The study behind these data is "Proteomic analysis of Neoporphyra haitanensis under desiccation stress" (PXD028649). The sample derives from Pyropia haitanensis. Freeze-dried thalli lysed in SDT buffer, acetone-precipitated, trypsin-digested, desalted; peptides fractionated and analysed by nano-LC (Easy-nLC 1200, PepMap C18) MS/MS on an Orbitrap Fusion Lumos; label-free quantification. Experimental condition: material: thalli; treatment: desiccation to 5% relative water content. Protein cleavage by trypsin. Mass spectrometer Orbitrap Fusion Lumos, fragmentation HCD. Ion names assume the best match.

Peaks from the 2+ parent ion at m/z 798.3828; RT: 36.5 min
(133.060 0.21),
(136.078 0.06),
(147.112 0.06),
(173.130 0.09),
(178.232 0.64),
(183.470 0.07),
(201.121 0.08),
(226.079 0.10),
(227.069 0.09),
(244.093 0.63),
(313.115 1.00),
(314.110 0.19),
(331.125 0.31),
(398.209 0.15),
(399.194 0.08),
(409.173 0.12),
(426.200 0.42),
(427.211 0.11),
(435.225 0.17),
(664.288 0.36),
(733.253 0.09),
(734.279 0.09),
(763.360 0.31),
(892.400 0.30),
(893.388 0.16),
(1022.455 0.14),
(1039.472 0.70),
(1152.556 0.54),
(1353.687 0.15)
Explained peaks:
147.112  y1
226.079  b2-H2O
227.069  b2-NH3
244.093  b2
313.115  b3-H2O
331.125  b3
426.200  b4-H2O
435.225  y4
664.288  y6
763.360  y7
892.400  y8
1022.455  y9-NH3
1039.472  y9
1152.556  y10
Leading candidate: DQSIIFEVNDNSSK
Conf.: very high, 99%
Molecular formula: C67H106N18O27 | Share of listed intensity explained: 69% | Cleavages seen: 9 of 13 | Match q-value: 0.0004 | Protein match: Phycobiliprotein ApcE (apcE, M9PS01) | Location: 710-723